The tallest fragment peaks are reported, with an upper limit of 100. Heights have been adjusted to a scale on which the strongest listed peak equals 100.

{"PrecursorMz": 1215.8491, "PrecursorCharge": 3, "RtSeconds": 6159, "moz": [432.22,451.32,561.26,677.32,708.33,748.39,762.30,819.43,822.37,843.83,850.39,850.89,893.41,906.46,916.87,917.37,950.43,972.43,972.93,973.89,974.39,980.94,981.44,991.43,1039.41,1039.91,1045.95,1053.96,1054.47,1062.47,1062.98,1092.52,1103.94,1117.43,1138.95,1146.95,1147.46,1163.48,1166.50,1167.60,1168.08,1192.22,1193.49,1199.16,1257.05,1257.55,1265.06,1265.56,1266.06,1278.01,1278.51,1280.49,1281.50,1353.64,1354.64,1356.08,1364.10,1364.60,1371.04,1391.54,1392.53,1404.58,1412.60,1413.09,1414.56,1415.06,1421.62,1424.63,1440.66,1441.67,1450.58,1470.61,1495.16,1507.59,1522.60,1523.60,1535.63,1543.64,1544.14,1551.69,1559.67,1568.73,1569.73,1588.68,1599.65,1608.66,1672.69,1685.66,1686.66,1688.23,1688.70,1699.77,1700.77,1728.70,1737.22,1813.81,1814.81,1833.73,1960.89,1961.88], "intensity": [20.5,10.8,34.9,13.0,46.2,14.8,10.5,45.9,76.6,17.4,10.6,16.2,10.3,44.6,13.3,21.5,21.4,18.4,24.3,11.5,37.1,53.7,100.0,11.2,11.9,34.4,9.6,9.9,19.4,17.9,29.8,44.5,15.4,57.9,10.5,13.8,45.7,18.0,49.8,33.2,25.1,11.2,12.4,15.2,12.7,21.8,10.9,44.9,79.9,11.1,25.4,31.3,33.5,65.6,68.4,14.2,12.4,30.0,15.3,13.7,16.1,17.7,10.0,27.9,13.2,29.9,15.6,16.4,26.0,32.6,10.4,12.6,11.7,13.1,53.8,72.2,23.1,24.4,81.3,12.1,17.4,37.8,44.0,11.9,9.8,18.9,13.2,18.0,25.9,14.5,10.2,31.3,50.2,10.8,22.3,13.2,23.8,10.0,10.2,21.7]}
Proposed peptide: (tmtpro)-SQNNASGENFSQMNFYNQYS(ph)GANFEQER (prob. 70%); else (tmtpro)-SQNNASGENFSQMNFYNQY(ph)SGANFEQER (prob. 25%)
Localization is not certain.
Protein: Inner membrane complex protein 1c, putative (PF3D7_1003600, Q8IK01) | Protein positions: 220-247 | Taxon: Plasmodium falciparum
Fragment matches, assuming the first:
y3	432.22
y4	561.26
y5	708.33
b4	748.39
b5	819.43
y6	822.37
y7	893.41
b6	906.46
y14^2	916.87
y14^2 isotope	917.37
y8	950.43
y15^2	973.89
y16^2	1039.41
b8	1092.52
y9	1117.43
y18^2	1146.95
y10	1280.49
y10 isotope	1281.50
b10	1353.64
b10 isotope	1354.64
y11-NH3	1391.54
y11-NH3 isotope	1392.53
y12-H3PO4	1424.63
b11	1440.66
b11 isotope	1441.67
y12	1522.60
y12 isotope	1523.60
b12-NH3	1551.69
b12	1568.73
b12 isotope	1569.73
y13	1685.66
y13 isotope	1686.66
b13	1699.77
b13 isotope	1700.77
b14	1813.81
b14 isotope	1814.81
b15	1960.89
b15 isotope	1961.88

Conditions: The sample was taken from Plasmodium falciparum 3D7. The study examines how stimulation loop phosphorylation (T695) and cGMP binding regulate the Plasmodium falciparum cGMP-dependent protein kinase PKG during egress. Schizonts from a PKG-GFP control line and rapamycin-treated T695A and T695E mutant lines were synchronised with compound 2, released for 15 minutes, and profiled by TMTpro 18-plex phosphoproteomics. All conditions are mixed in each run. Conditions of this sample: strain: 3D7; material: schizonts; treatment: compound 2 for 2 h then washout for 15 min; extract: phosphopeptides (SMOAC TiO2 and Fe-NTA), high pH reversed-phase fraction; tmt mix: PKG-GFP control, pkg T695A and pkg T695E lines (rapamycin treated), 3 biological x 2 technical replicates; fraction: 4. The digestion used trypsin. The instrument in this experiment was Orbitrap Eclipse; ions were fragmented by CID.